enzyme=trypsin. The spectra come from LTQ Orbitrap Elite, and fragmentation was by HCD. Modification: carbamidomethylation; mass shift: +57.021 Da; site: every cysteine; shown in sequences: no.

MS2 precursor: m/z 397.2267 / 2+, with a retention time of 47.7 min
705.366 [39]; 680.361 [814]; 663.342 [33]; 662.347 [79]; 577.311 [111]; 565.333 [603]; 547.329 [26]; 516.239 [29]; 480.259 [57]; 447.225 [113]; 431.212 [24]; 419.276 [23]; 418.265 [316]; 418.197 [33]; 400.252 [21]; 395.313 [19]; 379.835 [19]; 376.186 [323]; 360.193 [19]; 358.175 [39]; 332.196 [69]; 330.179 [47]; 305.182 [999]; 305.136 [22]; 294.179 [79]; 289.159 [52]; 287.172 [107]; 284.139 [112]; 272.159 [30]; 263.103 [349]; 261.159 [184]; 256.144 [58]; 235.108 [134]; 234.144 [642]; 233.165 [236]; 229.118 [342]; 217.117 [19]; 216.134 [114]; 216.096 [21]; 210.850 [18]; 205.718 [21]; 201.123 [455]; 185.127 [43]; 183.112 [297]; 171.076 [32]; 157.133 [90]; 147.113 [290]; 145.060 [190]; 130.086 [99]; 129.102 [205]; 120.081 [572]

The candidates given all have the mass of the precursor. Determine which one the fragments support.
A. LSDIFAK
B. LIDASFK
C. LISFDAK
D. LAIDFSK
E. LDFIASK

Which one? E, LDFIASK.

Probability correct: 0.99
Identified fragments: 305.18 is y3 | 680.36 is y6 | 234.14 is y2 | 565.33 is y5 | 120.08 is imm. F | 201.12 is a2 | 263.10 is internal DF | 229.12 is b2 | 376.19 is b3 | 418.27 is y4 | 147.11 is y1 | 233.17 is internal FI-CO | 129.10 is y1-H2O | 261.16 is internal FI | 235.11 is internal DF-CO | 216.13 is y2-H2O | 447.23 is internal DFIA | 287.17 is y3-H2O | 130.09 is y1-NH3 | 157.13 is internal IA-CO | 662.35 is y6-H2O | 332.20 is internal FIA | 185.13 is internal IA | 358.18 is b3-H2O | 272.16 is internal IAS | 547.33 is y5-H2O | 400.25 is y4-H2O | 217.12 is y2-NH3